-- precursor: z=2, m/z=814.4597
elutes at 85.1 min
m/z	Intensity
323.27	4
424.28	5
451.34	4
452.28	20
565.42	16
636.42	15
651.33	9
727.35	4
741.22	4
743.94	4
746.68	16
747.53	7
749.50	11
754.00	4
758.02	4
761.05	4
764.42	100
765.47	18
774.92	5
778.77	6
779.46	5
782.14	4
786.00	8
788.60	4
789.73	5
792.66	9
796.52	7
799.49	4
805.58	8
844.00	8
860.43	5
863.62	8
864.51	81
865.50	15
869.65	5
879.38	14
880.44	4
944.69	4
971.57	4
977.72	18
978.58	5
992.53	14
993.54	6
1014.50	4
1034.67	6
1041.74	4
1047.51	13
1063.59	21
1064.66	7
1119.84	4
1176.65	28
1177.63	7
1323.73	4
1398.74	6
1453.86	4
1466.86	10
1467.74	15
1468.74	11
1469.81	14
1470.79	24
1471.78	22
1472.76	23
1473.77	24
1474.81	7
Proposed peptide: [+304.2071]-FLALDLGGTNFR (confidence 99%)
Calculated mass: 1626.9054 Da
Error: -0.4 ppm
Share of listed intensity explained: 57%
Bonds covered: 8 of 11
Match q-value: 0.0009
Precursor neutral mass: 1626.905 Da
Annotated peaks: 424.28 a1; 452.28 b1; 565.42 b2; 636.42 b3; 651.33 y6; 749.50 b4; 764.42 y7; 765.47 y7 isotope; 805.58 p-H2O++; 864.51 b5; 865.50 b5 isotope; 879.38 y8; 880.44 y8 isotope; 977.72 b6; 978.58 b6 isotope; 992.53 y9; 993.54 y9 isotope; 1034.67 b7; 1063.59 y10; 1064.66 y10 isotope; 1176.65 y11; 1177.63 y11 isotope; 1453.86 b11

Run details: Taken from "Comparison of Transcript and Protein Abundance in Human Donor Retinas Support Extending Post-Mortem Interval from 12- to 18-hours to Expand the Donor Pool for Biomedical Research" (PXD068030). Organism of origin: Homo sapiens. Recorded for this sample: material: retina (macular punch inferior to fovea); mixed in multiplex: post-mortem interval 12 h and 18 h, 7 donors; fraction: high pH fraction 33% acetonitrile. Digestion: trypsin. The spectra come from Orbitrap Eclipse, and fragmentation was by CID. MS2 resolution: low (0.5 m/z tolerance).